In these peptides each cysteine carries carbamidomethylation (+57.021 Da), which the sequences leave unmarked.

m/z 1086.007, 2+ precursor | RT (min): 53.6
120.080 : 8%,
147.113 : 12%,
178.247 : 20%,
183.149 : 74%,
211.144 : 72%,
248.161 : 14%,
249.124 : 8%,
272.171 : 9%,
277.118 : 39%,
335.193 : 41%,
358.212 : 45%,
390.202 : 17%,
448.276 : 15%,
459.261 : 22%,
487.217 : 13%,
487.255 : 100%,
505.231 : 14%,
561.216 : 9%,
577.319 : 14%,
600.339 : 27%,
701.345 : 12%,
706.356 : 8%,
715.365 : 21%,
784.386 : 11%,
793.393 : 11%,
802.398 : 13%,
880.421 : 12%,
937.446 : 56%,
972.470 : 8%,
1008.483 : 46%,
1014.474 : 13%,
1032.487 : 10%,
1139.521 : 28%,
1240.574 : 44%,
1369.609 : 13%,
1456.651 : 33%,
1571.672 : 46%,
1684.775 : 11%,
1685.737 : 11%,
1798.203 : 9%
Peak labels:
120.080  Imm-F
147.113  y1+
183.149  a2+
211.144  b2+
248.161  y2+
249.124  internal FE-CO
277.118  internal FE
335.193  y3+
358.212  b3+
390.202  internal IFE
448.276  y4+
459.261  a4+
487.255  b4+
505.231  internal FEID
577.319  y5+
600.339  b5+
706.356  y6+
715.365  b6+
784.386  b7-H2O+
793.393  y7+
802.398  b7+
880.421  y8+
937.446  y9+
1008.483  y10+
1014.474  b9-H2O+
1032.487  b9+
1139.521  y11+
1240.574  y12+
1369.609  y13+
1456.651  y14+
1571.672  y15+
First choice: (+26)-AIFEIDSETMAGSSEEISTK
P(correct): 90%
Competing matches: -
PTMs: an acetaldehyde adduct on the N-terminus
Intensity explained: 90%
Bonds covered: 18 of 19
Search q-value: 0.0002
Precursor neutral mass: 2169.999 Da
Residues whose order the peaks leave open: A1-I2

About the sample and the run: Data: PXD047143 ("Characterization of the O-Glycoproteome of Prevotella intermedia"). In terms of species, the sample is from Prevotella intermedia ATCC 25611 = DSM 20706. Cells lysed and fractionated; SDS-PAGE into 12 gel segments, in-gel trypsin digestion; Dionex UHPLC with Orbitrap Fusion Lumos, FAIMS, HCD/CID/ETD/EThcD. Proteins were cut into peptides with trypsin. For these measurements the instrument was Orbitrap Fusion Lumos.